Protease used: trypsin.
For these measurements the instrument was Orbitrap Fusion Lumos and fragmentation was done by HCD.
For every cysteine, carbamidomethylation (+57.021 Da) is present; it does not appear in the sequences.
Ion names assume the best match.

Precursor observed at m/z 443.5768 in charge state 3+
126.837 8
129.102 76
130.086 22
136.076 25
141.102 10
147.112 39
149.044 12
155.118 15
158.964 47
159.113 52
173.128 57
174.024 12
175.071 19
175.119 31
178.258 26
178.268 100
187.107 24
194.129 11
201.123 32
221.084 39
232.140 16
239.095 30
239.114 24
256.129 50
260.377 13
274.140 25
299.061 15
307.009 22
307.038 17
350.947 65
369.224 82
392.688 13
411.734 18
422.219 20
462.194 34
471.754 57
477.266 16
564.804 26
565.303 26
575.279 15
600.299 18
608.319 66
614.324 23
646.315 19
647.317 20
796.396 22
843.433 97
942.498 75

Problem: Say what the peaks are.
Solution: 147.112 is y1 +K, 477.266 is y4 +DSK, 614.324 is y5 +H, 843.433 is y7 +TQ, 422.219 is y7(2+), 942.498 is y8 +V, 471.754 is y8(2+), 564.804 is y10(2+) +SV, 608.319 is y11(2+) +S, 201.123 is b2 +LS, 129.102 is y1-18, 130.086 is y1-17, 173.128 is a2, 256.129 is int SSV-18, 274.140 is int SSV, 565.303 is y10(2+) iso1

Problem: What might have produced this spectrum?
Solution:
1) LSSVVTQHDSKK [0.99]

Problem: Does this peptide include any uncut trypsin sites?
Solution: After K11; 1 in total.

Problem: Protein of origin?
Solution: Tyrosine--tRNA ligase (YARS1, A0A096N3E1, Papio anubis), residues 136 to 147.

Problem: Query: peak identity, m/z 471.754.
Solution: Peak at m/z 471.754, assigned y8(2+): the last 8 residues (VTQHDSKK), charge 2+.